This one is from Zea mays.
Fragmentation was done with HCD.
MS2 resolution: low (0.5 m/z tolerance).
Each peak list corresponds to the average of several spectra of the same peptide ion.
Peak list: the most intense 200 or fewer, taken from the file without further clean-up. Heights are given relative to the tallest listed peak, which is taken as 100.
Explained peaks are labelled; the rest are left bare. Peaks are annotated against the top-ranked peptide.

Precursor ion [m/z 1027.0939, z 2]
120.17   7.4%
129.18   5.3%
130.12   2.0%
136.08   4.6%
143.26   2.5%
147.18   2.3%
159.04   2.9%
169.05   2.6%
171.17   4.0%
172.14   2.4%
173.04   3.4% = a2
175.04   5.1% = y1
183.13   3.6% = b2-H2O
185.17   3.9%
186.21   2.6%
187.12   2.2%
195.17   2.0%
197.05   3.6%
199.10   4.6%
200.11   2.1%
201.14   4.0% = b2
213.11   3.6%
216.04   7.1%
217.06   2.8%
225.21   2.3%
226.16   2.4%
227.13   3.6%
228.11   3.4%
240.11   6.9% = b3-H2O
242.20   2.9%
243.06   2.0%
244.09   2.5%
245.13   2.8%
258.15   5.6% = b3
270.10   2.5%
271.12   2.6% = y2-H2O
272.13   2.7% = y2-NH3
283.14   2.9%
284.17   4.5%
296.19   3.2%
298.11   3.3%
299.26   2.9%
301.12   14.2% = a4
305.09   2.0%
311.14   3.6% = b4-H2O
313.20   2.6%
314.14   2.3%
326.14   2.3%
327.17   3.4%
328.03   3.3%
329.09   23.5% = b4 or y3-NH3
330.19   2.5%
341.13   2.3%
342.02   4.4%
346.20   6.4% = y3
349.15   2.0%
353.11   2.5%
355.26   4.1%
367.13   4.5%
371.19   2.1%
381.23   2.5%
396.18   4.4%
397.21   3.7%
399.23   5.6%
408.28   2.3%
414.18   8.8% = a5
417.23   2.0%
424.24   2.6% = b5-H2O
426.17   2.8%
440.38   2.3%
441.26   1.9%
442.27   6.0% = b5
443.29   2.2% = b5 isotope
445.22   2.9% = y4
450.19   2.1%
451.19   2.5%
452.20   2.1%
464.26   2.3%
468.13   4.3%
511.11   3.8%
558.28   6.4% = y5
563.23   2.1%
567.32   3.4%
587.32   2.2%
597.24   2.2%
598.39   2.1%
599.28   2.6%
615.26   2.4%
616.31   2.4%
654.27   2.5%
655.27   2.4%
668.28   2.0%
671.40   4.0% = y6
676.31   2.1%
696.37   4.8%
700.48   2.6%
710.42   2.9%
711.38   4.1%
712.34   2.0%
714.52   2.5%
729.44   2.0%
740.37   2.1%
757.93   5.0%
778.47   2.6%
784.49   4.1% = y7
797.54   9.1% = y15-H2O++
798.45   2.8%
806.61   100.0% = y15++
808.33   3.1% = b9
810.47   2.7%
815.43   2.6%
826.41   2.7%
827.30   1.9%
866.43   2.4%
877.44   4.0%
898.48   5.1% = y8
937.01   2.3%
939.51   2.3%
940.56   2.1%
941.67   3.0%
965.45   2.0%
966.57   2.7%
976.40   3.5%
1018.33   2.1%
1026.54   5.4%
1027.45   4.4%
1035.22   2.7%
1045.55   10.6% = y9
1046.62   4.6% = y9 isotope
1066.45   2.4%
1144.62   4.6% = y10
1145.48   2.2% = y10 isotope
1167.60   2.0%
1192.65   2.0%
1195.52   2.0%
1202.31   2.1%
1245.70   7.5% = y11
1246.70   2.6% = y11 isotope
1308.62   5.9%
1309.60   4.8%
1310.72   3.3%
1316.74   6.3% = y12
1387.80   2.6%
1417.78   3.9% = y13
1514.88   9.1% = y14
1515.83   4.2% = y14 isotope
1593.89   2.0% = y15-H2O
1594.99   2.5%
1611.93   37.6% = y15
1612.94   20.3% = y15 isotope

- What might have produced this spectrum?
  LSGAIPPTATVFNLLLVGNR 99%

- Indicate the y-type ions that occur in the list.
  y1, y3, y4, y5, y6, y7, y8, y9, y10, y11, y12, y13, y14 and y15.

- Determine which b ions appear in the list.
  b2, b3, b5 and b9.

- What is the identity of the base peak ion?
  Assignment for m/z 806.61: y15++, i.e. the last 15 residues (PPTATVFNLLLVGNR), charge 2+.